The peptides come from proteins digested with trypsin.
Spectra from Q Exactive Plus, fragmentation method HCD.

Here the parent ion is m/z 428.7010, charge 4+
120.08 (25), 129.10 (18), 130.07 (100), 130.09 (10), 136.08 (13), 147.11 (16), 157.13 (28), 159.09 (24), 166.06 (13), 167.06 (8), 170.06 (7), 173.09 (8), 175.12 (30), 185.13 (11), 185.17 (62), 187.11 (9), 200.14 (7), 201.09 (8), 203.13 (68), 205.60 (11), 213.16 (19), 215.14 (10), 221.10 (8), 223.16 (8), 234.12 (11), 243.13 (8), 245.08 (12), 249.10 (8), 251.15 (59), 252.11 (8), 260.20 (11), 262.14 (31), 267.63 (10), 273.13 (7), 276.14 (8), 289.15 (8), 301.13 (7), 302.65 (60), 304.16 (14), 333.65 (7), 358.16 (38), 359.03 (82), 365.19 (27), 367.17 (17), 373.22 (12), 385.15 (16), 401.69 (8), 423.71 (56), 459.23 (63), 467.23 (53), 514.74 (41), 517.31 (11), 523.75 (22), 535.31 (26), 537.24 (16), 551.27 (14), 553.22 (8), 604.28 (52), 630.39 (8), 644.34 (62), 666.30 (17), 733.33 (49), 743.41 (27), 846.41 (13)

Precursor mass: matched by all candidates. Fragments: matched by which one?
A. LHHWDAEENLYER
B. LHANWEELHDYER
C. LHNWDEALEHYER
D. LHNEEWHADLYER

C, sequence LHNWDEALEHYER.

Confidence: 0.99
Interpreted peaks:
  136.08 imm(Y)
  157.13 AL-CO internal
  159.09 imm(W)
  173.09 EA-CO internal
  175.12 y(1)
  185.13 AL internal
  201.09 EA internal
  215.14 LE-CO internal
  223.16 a(2)
  243.13 LE internal
  245.08 DE internal
  251.15 b(2)
  252.11 HN internal
  267.63 b(4)-NH3(2+)
  273.13 NW-CO internal
  276.14 b(4)(2+)
  301.13 NW internal
  302.65 y(4)(2+)
  304.16 y(2)
  333.65 b(5)(2+)
  358.16 y(5)-H2O(2+)
  365.19 b(3)
  367.17 y(5)(2+)
  423.71 y(6)(2+)
  459.23 y(7)(2+)
  467.23 y(3)
  514.74 y(8)-H2O(2+)
  523.75 y(8)(2+)
  551.27 b(4)
  553.22 HNWD internal
  604.28 y(4)
  666.30 b(5)
  733.33 y(5)
  846.41 y(6)